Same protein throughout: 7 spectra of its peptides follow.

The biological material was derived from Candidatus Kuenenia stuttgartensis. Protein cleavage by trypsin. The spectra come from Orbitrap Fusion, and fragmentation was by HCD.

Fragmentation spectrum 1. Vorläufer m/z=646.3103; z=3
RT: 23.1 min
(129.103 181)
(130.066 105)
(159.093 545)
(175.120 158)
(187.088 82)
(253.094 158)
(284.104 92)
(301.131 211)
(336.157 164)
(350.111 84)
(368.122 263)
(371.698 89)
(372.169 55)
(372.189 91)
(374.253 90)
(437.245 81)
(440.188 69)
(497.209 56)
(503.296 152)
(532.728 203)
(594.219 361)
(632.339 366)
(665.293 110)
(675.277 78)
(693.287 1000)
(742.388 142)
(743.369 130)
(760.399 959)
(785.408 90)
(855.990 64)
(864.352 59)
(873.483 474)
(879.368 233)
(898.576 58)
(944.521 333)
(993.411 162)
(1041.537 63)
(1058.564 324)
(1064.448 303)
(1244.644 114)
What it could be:
1. HDDPEVWNAIQEEAKR (prob. 0.99)
Interpreted peaks:
- W immonium, 159.093
- y1, 175.120
- b2, 253.094
- int WN, 301.131
- b3-H2O, 350.111
- b3, 368.122
- y6-H2O 2+, 371.698
- int WNA, 372.169
- y6-NH3 2+, 372.189
- y3, 374.253
- y7 2+, 437.245
- b7 2+, 440.188
- b8 2+, 497.209
- y4, 503.296
- b9 2+, 532.728
- b5, 594.219
- y5, 632.339
- a6, 665.293
- b6-H2O, 675.277
- b6, 693.287
- y6-H2O, 742.388
- y6-NH3, 743.369
- y6, 760.399
- y13 2+, 785.408
- y7, 873.483
- b7, 879.368
- y8, 944.521
- b8, 993.411
- y9-NH3, 1041.537
- y9, 1058.564
- b9, 1064.448
- y10, 1244.644

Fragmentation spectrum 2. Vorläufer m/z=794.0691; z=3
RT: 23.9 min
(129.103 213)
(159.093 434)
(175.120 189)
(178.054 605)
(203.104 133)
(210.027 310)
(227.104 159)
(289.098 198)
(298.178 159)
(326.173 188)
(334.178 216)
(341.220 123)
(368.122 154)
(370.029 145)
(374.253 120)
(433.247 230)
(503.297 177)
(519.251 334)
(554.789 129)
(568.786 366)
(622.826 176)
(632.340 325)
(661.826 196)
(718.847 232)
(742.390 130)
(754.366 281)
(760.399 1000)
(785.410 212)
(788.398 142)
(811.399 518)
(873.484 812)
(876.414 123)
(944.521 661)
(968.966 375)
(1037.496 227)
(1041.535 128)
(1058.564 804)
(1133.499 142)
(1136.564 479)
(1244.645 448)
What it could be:
1. TTLKHDDPEVWNAIQEEAKR (prob. 0.99)
Interpreted peaks:
- W immonium, 159.093
- y1, 175.120
- b2, 203.104
- int PE, 227.104
- b3-H2O, 298.178
- int PEV, 326.173
- int HDD, 368.122
- y3, 374.253
- y4, 503.297
- b9 2+, 519.251
- b10 2+, 568.786
- y10 2+, 622.826
- y5, 632.340
- b11 2+, 661.826
- b12 2+, 718.847
- y6-H2O, 742.390
- b13 2+, 754.366
- y6, 760.399
- y13 2+, 785.410
- precursor-NH3 3+, 788.398
- b7, 811.399
- y7, 873.484
- y8, 944.521
- y16 2+, 968.966
- b9, 1037.496
- y9-NH3, 1041.535
- y9, 1058.564
- b10, 1136.564
- y10, 1244.645

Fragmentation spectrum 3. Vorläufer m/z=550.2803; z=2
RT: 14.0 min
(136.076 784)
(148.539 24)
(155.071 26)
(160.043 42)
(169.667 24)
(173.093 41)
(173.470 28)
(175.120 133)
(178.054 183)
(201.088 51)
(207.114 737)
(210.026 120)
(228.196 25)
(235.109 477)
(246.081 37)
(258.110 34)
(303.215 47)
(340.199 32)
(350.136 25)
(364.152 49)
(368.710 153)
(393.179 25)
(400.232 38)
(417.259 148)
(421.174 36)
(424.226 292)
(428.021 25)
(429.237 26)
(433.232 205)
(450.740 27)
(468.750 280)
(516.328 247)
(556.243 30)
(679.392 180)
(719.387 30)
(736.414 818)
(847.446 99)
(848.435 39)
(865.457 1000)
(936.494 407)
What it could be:
1. YAEGYVNKR (prob. 0.99)
Interpreted peaks:
- Y immonium, 136.076
- int AE-CO, 173.093
- y1, 175.120
- int AE, 201.088
- a2, 207.114
- b2, 235.109
- int AEG, 258.110
- y2, 303.215
- y5 2+, 340.199
- int EGY, 350.136
- b3, 364.152
- y6 2+, 368.710
- a4, 393.179
- y3-NH3, 400.232
- y3, 417.259
- b4, 421.174
- y7-H2O 2+, 424.226
- y7 2+, 433.232
- y8 2+, 468.750
- y4, 516.328
- y5, 679.392
- y6-NH3, 719.387
- y6, 736.414
- y7-H2O, 847.446
- y7-NH3, 848.435
- y7, 865.457
- y8, 936.494

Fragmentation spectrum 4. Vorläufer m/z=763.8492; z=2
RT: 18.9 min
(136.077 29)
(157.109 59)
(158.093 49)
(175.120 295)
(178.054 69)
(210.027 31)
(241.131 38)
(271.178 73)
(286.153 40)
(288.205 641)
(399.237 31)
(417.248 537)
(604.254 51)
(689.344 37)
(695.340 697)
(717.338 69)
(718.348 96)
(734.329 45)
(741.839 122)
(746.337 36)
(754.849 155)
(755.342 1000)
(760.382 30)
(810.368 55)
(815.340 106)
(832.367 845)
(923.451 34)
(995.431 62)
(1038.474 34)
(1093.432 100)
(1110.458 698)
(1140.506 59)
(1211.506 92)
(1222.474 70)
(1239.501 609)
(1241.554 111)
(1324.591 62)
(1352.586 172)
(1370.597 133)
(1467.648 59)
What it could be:
1. RETGC[Carbamidomethyl]IDYDELR (prob. 0.99)
Interpreted peaks:
- Y immonium, 136.077
- y1-H2O, 157.109
- y1-NH3, 158.093
- y1, 175.120
- y2-NH3, 271.178
- b2, 286.153
- y2, 288.205
- y3-H2O, 399.237
- y3, 417.248
- b5, 604.254
- a6, 689.344
- y5, 695.340
- b6, 717.338
- precursor-H2O 2+, 754.849
- precursor-NH3 2+, 755.342
- y6, 810.368
- b7-NH3, 815.340
- b7, 832.367
- y7, 923.451
- b8, 995.431
- b9-NH3, 1093.432
- b9, 1110.458
- y9, 1140.506
- a10, 1211.506
- b10-NH3, 1222.474
- b10, 1239.501
- y10, 1241.554
- a11, 1324.591
- b11, 1352.586
- y11, 1370.597

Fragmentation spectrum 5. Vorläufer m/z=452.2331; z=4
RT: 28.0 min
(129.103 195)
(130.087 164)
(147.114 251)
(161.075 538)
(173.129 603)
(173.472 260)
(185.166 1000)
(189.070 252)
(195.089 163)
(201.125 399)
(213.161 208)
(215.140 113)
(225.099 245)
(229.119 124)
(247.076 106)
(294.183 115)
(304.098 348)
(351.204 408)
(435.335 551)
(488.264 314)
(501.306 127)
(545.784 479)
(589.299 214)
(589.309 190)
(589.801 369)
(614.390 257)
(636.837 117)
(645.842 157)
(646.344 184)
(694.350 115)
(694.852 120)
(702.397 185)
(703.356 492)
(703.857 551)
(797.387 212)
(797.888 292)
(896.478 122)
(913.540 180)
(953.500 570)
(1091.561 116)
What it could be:
1. VLGMDLSHGGHLTHGFK (prob. 0.99)
Interpreted peaks:
- y1-H2O, 129.103
- y1-NH3, 130.087
- y1, 147.114
- int GM-CO, 161.075
- int LS-CO, 173.129
- a2, 185.166
- int GM, 189.070
- int HG, 195.089
- int LS, 201.125
- b2, 213.161
- int LT, 215.140
- int SH, 225.099
- int DL, 229.119
- int MD, 247.076
- y2, 294.183
- int GMD, 304.098
- y3, 351.204
- y4, 488.264
- y10 2+, 545.784
- y11 2+, 589.299
- y5, 589.309
- y12-H2O 2+, 636.837
- y12 2+, 645.842
- y12 2+ isotope, 646.344
- y13-H2O 2+, 694.350
- y13-H2O 2+ isotope, 694.852
- y6, 702.397
- y13 2+, 703.356
- y13 2+ isotope, 703.857
- y15 2+, 797.387
- y15 2+ isotope, 797.888
- y8, 896.478
- y9, 953.500

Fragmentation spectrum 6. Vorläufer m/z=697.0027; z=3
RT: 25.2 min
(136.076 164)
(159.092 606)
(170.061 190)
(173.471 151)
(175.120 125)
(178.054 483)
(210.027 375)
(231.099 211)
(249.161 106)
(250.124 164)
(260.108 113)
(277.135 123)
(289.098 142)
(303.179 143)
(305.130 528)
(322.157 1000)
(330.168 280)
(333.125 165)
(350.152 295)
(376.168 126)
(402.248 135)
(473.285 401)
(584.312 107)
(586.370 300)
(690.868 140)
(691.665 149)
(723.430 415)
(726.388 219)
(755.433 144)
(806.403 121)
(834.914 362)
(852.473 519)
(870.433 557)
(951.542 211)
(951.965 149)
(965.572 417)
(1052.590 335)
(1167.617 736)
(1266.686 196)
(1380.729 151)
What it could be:
1. WYAGC[Carbamidomethyl]ANVDTVEHLAVQR (prob. 0.99)
Interpreted peaks:
- Y immonium, 136.076
- W immonium, 159.092
- y1, 175.120
- int AGC[Carbamidomethyl], 289.098
- y2, 303.179
- a2, 322.157
- int TVE, 330.168
- b2, 350.152
- y3, 402.248
- y4, 473.285
- y10 2+, 584.312
- y5, 586.370
- y12 2+, 690.868
- y6, 723.430
- y13 2+, 726.388
- y14 2+, 806.403
- y15 2+, 834.914
- y7, 852.473
- y16 2+, 870.433
- y8, 951.542
- y17 2+, 951.965
- y9, 1052.590
- y10, 1167.617
- y11, 1266.686
- y12, 1380.729

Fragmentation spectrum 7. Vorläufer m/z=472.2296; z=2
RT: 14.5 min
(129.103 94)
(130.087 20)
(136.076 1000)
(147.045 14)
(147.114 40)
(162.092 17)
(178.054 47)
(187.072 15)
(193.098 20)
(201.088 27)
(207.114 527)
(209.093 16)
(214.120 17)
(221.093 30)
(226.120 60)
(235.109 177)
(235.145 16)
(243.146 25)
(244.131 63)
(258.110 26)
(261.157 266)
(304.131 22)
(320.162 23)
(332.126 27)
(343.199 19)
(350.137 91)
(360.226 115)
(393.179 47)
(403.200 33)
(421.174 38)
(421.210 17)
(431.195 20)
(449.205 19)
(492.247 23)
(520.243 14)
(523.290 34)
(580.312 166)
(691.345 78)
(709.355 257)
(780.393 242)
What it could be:
1. YAEGYVNK (prob. 0.99)
Interpreted peaks:
- y1-H2O, 129.103
- y1-NH3, 130.087
- Y immonium, 136.076
- y1, 147.114
- int EG, 187.072
- int GY-CO, 193.098
- int AE, 201.088
- a2, 207.114
- int VN, 214.120
- int GY, 221.093
- b2, 235.109
- y2-H2O, 243.146
- y2-NH3, 244.131
- int AEG, 258.110
- y2, 261.157
- int GYV, 320.162
- int EGY-H2O, 332.126
- y3-NH3, 343.199
- int EGY, 350.137
- y3, 360.226
- a4, 393.179
- b4, 421.174
- int EGYV, 449.205
- y4, 523.290
- y5, 580.312
- y6-H2O, 691.345
- y6, 709.355
- y7, 780.393

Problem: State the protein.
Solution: Serine hydroxymethyltransferase (glyA, A0A2C9CE24, Kuenenia stuttgartiensis).

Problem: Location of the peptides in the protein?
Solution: TTLKHDDPEVWNAIQEEAKR (2-21), HDDPEVWNAIQEEAKR (6-21), YAEGYVNK (51-58), YAEGYVNKR (51-59), WYAGCANVDTVEHLAVQR (60-77), VLGMDLSHGGHLTHGFK (112-128), RETGCIDYDELR (145-156).

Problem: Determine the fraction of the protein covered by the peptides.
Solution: The sequence coverage is 76 of 419 residues, equal to 18%.